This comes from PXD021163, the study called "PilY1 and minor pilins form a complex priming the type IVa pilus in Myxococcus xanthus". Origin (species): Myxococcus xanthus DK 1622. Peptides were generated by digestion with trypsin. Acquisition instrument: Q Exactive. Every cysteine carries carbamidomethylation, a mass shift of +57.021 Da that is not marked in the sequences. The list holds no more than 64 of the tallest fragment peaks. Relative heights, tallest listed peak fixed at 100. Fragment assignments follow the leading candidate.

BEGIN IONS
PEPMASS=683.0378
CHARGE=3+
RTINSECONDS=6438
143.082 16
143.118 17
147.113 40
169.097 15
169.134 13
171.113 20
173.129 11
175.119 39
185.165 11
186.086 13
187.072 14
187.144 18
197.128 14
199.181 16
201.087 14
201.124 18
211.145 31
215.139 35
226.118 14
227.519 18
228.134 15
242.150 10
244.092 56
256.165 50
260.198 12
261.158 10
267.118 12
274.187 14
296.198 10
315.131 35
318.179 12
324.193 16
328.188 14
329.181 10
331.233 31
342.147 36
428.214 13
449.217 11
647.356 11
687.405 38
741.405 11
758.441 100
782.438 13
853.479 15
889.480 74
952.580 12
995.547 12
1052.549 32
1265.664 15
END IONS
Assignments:
mz,ion
758.441,y7
889.480,y8
244.092,int NE
256.165,b3
147.113,y1
687.405,y6
315.131,int ANE
1052.549,y9
331.233,y3
171.113,int VA
143.118,int VA-CO
143.082,b2
853.479,b9
1265.664,y12
228.134,int NL
201.087,int AE
782.438,b8
186.086,int AN
428.214,int LANE
995.547,b11
260.198,y2
741.405,y7-NH3
242.150,int VAA
Proposed sequence: AALLANEVAAAYMAENLALK
Probability: 0.99
Chemical formula: C91H151N23O28S | Bond coverage: 11 of 19 | Source protein: non-specific protein-tyrosine kinase (MXAN_1025, Q1DDI7) | Organism: Myxococcus xanthus | Measured neutral mass: 2046.092 Da